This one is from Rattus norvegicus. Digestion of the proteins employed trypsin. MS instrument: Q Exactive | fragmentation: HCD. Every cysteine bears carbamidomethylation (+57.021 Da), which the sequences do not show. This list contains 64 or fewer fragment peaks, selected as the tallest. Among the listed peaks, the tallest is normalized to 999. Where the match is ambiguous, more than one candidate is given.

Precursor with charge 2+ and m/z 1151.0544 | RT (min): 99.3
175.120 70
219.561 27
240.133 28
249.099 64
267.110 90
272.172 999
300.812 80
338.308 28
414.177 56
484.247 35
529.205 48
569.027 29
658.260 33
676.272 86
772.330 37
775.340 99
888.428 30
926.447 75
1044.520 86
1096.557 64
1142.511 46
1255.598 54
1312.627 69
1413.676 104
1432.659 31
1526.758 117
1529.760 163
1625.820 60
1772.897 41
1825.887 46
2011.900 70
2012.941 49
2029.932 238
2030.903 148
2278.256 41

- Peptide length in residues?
  Peptide length = 20 residues.

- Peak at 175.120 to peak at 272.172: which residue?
  That is a gap of 97.052, so it matches proline (P) (residue mass 97.053).

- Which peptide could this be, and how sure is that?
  {"EHFDFVLTSEAVGCPKPDPR": "99%"}

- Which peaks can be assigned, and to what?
  175.120  y1
249.099  b2-H2O
267.110  b2
272.172  y2
414.177  b3
484.247  y4
529.205  b4
658.260  b5-H2O
676.272  b5
775.340  b6
888.428  b7
926.447  y8
1096.557  y10
1312.627  y12
1413.676  y13
1432.659  b13
1526.758  y14
1625.820  y15
1772.897  y16
2011.900  b18-H2O
2029.932  b18